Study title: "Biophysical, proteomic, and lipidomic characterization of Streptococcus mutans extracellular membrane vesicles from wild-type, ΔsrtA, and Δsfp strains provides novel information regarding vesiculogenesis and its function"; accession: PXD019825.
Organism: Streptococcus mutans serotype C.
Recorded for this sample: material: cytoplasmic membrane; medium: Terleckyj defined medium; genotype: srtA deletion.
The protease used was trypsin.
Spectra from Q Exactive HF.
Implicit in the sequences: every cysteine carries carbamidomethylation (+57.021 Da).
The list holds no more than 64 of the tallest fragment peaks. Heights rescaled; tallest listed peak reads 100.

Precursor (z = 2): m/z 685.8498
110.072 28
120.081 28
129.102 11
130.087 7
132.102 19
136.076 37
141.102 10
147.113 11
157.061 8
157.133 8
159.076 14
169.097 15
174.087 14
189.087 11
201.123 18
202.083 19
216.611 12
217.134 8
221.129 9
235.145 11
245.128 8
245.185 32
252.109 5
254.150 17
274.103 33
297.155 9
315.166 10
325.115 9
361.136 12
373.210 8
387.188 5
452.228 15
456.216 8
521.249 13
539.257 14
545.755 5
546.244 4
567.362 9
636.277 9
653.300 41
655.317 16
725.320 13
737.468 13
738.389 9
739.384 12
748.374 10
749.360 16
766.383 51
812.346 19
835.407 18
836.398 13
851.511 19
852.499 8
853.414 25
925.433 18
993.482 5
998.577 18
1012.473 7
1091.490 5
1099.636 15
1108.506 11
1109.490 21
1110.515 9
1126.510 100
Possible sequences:
1. NSLSHNLSTGDLL (0.99)
PTMs: none
Molecular formula: C57H95N17O22
Theoretical neutral mass: 1369.6838 Da
From protein: Aldehyde-alcohol dehydrogenase (adhE, A0AAX1K2M4)
Residues: 438-450
Organism: Streptococcus mutans
Assigned peaks:
mz,ion
110.072,immonium H
132.102,y1
159.076,internal-TG
174.087,a2
189.087,internal-ST
201.123,internal-SL
202.083,b2
245.185,y2
252.109,internal-HN
274.103,internal-TGD
297.155,b3-18
315.166,b3
361.136,internal-STGD
387.188,internal-TGDL
452.228,internal-LSHN
521.249,b5-18
539.257,b5
636.277,b6-17
653.300,b6
738.389,a7
748.374,b7-18
749.360,b7-17
766.383,b7
835.407,b8-18
853.414,b8
993.482,b10-18
1108.506,b11-18
1109.490,b11-17
1126.510,b11